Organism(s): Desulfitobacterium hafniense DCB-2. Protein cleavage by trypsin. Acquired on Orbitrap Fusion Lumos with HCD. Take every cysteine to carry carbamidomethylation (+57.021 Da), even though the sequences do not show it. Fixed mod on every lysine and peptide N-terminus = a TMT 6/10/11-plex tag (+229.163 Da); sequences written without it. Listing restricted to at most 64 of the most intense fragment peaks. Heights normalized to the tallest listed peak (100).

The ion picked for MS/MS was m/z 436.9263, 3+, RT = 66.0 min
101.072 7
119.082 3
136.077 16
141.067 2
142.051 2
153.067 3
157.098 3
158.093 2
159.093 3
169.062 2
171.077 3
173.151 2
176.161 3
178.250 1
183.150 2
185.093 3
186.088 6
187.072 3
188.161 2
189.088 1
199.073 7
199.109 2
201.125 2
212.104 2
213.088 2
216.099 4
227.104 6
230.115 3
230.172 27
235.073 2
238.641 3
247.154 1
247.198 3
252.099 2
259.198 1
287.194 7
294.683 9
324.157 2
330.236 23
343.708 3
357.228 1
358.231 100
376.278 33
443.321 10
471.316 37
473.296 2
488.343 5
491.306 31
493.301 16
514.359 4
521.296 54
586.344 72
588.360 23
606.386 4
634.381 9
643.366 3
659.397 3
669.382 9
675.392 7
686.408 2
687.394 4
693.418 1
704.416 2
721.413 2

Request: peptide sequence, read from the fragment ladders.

At charge 3+, a precursor m/z of 436.9263 gives a neutral mass of 1307.757 Da.

y series from the C-terminal end, starting value H2O + H+ (19.018):
y1 376.278: +357.260 = K(+229.16)
y2 491.306: +115.028 = D
y3 588.360: +97.054 = P
y4 675.392: +87.032 = S
Gap from the last y ion to MH+: 633.37 = residues left unassigned

Stepping through the b ions from the N-terminus, beginning from a proton (1.007):
b1 358.231: +357.224 = Q with the terminal +229.16
b2 521.296: +163.065 = Y
b3 634.381: +113.085 = L/I
b4 721.413: +87.032 = S
Remainder from the last b ion to MH+ minus water: 569.34 = residues left unassigned

For the matched peptide, QYISPDK, the calculated mass is 1307.749 Da. The ladders do not distinguish L from I.

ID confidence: 99%
Peak identities:
ion	m/z
y1 +K	376.278
y2 +D	491.306
y3 +P	588.360
y3^2+	294.683
y4 +S	675.392
b1 +Q	358.231
b2 +Y	521.296
b3 +I	634.381
b4 +S	721.413
y2-H2O	473.296
a1	330.236
a2	493.301
a3	606.386
a4	693.418
int SP-CO	157.098
int SP	185.093
int IS	201.125
int PD	213.088
immonium Q	101.072
immonium Y	136.077
cleaved tag	230.172